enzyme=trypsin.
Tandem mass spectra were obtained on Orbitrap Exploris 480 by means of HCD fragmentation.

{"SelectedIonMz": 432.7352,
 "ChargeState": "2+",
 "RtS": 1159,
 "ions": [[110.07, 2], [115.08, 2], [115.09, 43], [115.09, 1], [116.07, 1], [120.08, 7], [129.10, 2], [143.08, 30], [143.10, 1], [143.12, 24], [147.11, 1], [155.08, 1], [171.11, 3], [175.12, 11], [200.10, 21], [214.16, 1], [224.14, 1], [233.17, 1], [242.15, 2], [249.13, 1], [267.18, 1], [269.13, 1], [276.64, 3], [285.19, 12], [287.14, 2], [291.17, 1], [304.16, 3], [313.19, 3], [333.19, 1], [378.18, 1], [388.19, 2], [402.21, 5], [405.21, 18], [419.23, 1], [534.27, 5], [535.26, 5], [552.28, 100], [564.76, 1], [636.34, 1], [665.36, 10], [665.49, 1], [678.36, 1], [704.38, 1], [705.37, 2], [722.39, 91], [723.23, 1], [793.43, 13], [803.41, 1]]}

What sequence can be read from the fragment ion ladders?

The precursor at m/z 432.7352 with charge 2+ has a neutral mass of 863.456 Da.

y series (read from the C-terminus; start 19.018, water plus a proton):
y1 175.12: +156.10 = R
y2 304.16: +129.04 = E
y3 405.21: +101.05 = T
y4 552.28: +147.07 = F
y5 665.36: +113.08 = L/I
y6 722.39: +57.03 = G
y7 793.43: +71.04 = A
Gap between the last y ion and the whole peptide (MH+): 71.03 = A

b-ion ladder, read starting at the N-terminus, from a single proton (1.007):
b2 143.08: +142.07 = tentatively A + A
b3 200.10: +57.02 = G
b4 313.19: +113.09 = L/I

Answer: the peptide is AAGIFTER, with calculated mass 863.450 Da. The ladders do not distinguish L from I.

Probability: 99%
Assignments:
m/z 175.12: y1
m/z 304.16: y2
m/z 405.21: y3
m/z 552.28: y4
m/z 276.64: y4²⁺
m/z 665.36: y5
m/z 333.19: y5²⁺
m/z 722.39: y6
m/z 793.43: y7
m/z 143.08: b2
m/z 200.10: b3
m/z 313.19: b4
m/z 287.14: y2-NH3
m/z 388.19: y3-NH3
m/z 534.27: y4-H2O
m/z 535.26: y4-NH3
m/z 704.38: y6-H2O
m/z 705.37: y6-NH3
m/z 115.09: a2
m/z 285.19: a4
m/z 143.12: int(GI-CO)
m/z 171.11: int(GI)
m/z 242.15: int(AGI)
m/z 249.13: int(FT)
m/z 419.23: int(GIFT)
m/z 120.08: F immonium